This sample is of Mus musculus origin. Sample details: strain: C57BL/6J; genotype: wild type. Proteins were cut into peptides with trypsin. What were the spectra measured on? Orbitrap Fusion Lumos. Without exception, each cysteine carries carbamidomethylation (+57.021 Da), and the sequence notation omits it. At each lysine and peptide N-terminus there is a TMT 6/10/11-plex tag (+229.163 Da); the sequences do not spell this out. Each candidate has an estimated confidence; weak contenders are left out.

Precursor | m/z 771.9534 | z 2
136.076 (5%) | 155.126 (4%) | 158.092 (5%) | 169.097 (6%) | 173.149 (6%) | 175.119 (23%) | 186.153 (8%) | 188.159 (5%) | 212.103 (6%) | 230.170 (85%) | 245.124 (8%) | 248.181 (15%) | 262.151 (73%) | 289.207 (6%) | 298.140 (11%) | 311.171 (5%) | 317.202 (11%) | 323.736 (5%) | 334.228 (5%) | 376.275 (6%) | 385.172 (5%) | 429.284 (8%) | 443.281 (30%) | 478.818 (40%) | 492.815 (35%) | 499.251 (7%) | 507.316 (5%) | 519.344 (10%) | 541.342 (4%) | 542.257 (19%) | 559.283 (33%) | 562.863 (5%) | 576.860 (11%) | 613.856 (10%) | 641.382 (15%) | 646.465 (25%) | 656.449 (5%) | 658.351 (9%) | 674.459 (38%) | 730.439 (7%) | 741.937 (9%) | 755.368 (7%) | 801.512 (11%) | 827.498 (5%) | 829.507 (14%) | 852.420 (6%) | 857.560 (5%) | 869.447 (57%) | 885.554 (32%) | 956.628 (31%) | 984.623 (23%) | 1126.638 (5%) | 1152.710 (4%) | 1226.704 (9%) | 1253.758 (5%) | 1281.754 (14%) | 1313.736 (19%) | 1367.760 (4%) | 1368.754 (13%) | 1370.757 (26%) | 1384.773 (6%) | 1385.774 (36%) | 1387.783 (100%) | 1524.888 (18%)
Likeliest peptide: SKPNVPAESR
Reliability: confident
Lower-ranked matches: none
PTMs: only the fixed ones | Chemical formula: C61[13C]8H117N17[15N]2O20 | Monoisotopic mass: 1541.8931 Da | Precursor error: -0.6 ppm | Share of listed intensity explained: 60% | Source protein: Serine/arginine-rich splicing factor 4 (Srsf4, Q8VE97) | Protein's organism: Mus musculus
Identified fragments: {"y_1-NH3+": 158.092, "int(PA)": 169.097, "y_1+": 175.119, "int(PN)": 212.103, "intact tag": 230.170, "y_2-NH3+": 245.124, "y_2+": 262.151, "a_1+": 289.207, "int(PAE)": 298.140, "int(PNV)": 311.171, "b_1+": 317.202, "int(PAES)": 385.172, "b_5++": 492.815, "b_6++": 541.342, "y_5-NH3+": 542.257, "y_5+": 559.283, "b_7++": 576.860, "y_9++": 613.856, "b_8++": 641.382, "a_2+": 646.465, "b_2-H2O+": 656.449, "y_6+": 658.351, "b_2+": 674.459, "y_7-NH3+": 755.368, "y_8-NH3+": 852.420, "a_4+": 857.560, "y_8+": 869.447, "b_4+": 885.554, "a_5+": 956.628, "b_5+": 984.623, "b_7+": 1152.710, "y_9+": 1226.704, "a_8+": 1253.758, "b_8+": 1281.754}